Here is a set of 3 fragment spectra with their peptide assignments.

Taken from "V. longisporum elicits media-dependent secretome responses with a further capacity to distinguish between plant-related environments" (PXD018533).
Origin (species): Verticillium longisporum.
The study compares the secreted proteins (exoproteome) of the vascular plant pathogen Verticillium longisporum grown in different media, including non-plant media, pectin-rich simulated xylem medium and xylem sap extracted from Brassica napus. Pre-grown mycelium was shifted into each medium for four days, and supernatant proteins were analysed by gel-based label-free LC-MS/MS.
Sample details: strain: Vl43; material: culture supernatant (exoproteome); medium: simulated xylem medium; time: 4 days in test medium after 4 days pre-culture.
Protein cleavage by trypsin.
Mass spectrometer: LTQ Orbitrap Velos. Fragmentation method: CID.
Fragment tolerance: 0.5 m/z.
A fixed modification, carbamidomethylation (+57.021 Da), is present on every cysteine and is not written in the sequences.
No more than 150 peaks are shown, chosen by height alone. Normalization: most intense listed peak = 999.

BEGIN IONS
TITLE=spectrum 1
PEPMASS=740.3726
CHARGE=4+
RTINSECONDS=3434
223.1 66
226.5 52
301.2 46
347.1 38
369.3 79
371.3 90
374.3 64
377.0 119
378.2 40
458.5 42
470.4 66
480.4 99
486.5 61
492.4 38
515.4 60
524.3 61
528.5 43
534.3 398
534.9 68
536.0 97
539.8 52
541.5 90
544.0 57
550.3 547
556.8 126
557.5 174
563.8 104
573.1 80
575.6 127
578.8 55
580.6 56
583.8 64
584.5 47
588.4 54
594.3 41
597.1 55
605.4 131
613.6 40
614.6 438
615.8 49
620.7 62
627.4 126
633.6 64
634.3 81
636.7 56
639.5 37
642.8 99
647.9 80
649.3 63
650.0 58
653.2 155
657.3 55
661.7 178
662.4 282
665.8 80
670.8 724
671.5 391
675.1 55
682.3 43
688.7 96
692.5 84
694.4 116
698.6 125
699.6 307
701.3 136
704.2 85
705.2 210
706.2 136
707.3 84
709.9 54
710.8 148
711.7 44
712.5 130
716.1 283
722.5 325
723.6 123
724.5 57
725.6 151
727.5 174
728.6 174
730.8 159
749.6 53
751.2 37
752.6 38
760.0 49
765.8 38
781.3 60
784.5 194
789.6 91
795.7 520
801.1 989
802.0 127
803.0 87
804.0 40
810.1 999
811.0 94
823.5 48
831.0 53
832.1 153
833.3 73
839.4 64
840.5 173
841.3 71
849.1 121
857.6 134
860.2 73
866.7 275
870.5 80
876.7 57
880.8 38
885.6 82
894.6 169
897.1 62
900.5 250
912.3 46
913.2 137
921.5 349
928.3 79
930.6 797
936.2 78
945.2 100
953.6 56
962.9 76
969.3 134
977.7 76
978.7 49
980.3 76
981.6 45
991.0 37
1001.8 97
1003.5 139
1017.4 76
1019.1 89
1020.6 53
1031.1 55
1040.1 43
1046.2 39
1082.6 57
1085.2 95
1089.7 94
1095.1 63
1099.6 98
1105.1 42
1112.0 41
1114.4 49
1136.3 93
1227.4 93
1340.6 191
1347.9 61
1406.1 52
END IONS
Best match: GAIESVNTNNVQIPYLTM[Oxidation]TGSPYFGLR (prob. 0.90)
Assignments: b4 = 371.3 | y6^2+ = 377.0 | y4 = 492.4 | b6 = 557.5 | y10^2+ = 573.1 | b12^2+ = 614.6 | b13^2+ = 670.8 | b7 = 671.5 | b15^2+ = 801.1 | y14^2+ = 810.1 | b16^2+ or y15-H2O^2+ = 857.6 | y15^2+ = 866.7 | y16^2+ = 930.6 | b11-NH3 = 1082.6 | b11 = 1099.6

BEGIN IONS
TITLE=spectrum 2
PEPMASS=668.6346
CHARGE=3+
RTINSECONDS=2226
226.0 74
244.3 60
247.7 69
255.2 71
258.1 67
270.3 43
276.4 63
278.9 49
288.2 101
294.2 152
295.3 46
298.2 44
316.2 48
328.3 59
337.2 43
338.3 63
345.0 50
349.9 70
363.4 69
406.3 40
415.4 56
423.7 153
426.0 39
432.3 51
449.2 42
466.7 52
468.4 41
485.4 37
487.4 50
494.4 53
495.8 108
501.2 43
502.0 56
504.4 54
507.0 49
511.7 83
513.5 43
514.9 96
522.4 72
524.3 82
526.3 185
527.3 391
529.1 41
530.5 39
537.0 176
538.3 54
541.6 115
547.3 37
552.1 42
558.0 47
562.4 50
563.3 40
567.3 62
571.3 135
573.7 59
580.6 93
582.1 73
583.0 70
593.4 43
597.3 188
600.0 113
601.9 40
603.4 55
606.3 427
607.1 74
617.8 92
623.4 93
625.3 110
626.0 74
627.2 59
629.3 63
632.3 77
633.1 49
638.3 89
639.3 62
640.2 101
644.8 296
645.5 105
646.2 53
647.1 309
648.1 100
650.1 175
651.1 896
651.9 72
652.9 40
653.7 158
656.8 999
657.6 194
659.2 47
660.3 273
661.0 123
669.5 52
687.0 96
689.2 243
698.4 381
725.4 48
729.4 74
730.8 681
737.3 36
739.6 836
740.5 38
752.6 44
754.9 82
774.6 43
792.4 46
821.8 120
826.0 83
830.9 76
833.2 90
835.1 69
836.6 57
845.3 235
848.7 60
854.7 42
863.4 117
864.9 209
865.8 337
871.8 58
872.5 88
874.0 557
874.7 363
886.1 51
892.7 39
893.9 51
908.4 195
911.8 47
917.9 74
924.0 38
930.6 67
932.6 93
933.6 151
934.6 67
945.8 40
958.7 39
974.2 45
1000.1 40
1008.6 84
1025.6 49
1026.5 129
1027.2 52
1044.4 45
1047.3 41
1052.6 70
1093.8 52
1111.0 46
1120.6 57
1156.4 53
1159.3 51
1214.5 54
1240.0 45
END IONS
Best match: GLSPGDTPEM[Oxidation]ASFTAYTDK (prob. 0.98)
Assignments: b4-H2O = 337.2 | y4 = 526.3 | b6 = 527.3 | b11^2+ = 537.0 | b12-H2O^2+ = 571.3 | b12^2+ = 580.6 | y5 = 597.3 | y11^2+ = 640.2 | b13-H2O^2+ = 644.8 | b13^2+ = 653.7 | y12^2+ = 689.2 | y6 = 698.4 | b8 = 725.4 | y13^2+ = 739.6 | y7 = 845.3 | y16-H2O^2+ = 864.9 | y16^2+ = 874.0 | y17-H2O^2+ = 908.4

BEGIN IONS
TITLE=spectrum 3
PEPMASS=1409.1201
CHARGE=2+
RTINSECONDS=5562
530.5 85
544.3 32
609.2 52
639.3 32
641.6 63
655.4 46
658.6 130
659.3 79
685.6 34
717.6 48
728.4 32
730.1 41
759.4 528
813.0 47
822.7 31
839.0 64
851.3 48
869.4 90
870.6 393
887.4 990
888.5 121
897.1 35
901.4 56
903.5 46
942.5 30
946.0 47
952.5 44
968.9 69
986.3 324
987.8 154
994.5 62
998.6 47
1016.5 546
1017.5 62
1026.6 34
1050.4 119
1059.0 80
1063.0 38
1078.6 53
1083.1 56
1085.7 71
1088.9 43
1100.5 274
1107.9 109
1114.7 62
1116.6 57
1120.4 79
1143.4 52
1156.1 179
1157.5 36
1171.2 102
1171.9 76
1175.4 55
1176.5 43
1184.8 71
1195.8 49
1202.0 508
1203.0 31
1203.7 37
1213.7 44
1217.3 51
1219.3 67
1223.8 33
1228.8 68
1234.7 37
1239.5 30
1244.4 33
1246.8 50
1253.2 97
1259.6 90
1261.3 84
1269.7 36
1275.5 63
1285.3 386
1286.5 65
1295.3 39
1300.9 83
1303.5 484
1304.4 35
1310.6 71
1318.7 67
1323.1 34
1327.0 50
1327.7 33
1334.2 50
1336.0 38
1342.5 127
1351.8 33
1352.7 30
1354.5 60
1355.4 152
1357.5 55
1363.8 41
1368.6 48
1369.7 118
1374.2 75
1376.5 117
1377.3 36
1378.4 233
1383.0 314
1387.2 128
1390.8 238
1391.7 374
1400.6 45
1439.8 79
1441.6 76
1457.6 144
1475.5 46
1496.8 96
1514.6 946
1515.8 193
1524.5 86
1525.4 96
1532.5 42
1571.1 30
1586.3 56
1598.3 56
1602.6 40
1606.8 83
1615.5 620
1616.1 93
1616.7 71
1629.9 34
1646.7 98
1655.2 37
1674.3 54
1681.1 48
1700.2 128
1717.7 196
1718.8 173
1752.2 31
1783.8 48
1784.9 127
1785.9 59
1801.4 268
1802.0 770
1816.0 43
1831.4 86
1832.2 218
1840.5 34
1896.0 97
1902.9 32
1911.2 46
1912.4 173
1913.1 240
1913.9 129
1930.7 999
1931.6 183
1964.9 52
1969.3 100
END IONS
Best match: DLDEIDWEWTGGDNANVQTNYFSK (prob. 0.99)
Assignments: y4 = 544.3 | y6 = 759.4 | b7-H2O or y7-H2O = 869.4 | y7 or b7 = 887.4 | y8 = 986.3 | b8 = 1016.5 | b8 isotope = 1017.5 | y18^2+ = 1059.0 | y9 = 1100.5 | a10 = 1275.5 | y11 or b10-H2O = 1285.3 | b10 = 1303.5 | b10 isotope = 1304.4 | b11-H2O = 1342.5 | y13 = 1457.6 | y14 = 1514.6 | y14 isotope = 1515.8 | b13 = 1532.5 | y15 = 1615.5 | b14 = 1646.7 | b15 = 1717.7 | b15 isotope = 1718.8 | y16-H2O = 1783.8 | y16 = 1802.0 | y17-NH3 or b17-NH3 = 1913.9 | y17 or b17 = 1930.7